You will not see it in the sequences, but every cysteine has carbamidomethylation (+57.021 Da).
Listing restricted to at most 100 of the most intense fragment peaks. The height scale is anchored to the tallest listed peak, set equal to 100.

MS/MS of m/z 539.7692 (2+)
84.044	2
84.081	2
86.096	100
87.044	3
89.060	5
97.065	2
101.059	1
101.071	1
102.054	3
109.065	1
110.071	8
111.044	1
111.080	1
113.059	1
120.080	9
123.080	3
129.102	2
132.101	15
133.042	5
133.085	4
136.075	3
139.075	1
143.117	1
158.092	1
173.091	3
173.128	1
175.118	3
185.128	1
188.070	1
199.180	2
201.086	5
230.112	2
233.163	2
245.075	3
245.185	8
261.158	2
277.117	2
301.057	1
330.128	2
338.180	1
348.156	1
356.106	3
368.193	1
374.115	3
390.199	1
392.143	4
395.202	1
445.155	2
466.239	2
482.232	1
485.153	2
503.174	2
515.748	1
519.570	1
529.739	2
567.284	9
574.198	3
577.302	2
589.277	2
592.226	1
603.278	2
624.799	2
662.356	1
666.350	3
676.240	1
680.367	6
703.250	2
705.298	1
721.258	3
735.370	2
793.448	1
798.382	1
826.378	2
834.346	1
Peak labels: 132.10 -> y1+ +L, 245.19 -> y2+ +I, 201.09 -> b2+ +AE, 330.13 -> b3+ +E, 445.16 -> b4+ +D, 574.20 -> b5+ +E, 721.26 -> b6+ +F, 834.35 -> b7+ +I, 703.25 -> b6-H2O+, 173.09 -> a2+, 233.16 -> FI-CO internal, 245.08 -> ED internal, 261.16 -> FI internal, 277.12 -> EF internal, 356.11 -> EED-H2O internal, 374.12 -> EED internal, 390.20 -> EFI internal, 392.14 -> DEF internal, 84.04 -> imm E-H2O, 86.10 -> imm L/I, 102.05 -> imm E, 120.08 -> imm F
Candidate sequences:
#1 AEEDEFIIL (confidence 99%)
PTMs: none; Calculated mass: 1077.5230 Da; Error: +0.8 ppm; Share of listed intensity explained: 62%; Backbone bonds with an ion: 7 of 8; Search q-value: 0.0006; From protein: Protein phosphatase 1B (PPM1B, O75688); Position in protein: 232-240; Taxon: Homo sapiens; Observed mass: 1077.524 Da; Specificity: one end was not made by the enzyme; Residues the ladder does not order: A1-E2

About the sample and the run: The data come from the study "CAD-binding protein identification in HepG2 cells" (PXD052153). The sample originates from Homo sapiens. Anti-FLAG M2 agarose pull-down of FLAG-CAD from HepG2 cells, washed in ammonium bicarbonate, on-bead DTT/IAA reduction-alkylation and trypsin digestion, C18 cleanup; LC-MS/MS on Q Exactive. The sample: strain: HepG2; material: cell lysate; genotype: stable expression of FLAG-tagged CAD; treatment: pull-down with bait FLAG-CAD; extract: anti-FLAG M2 affinity purification, on-bead tryptic digest. Peptides were produced with trypsin as the protease. The fragmentation method was HCD, and the measurements were made on Q Exactive.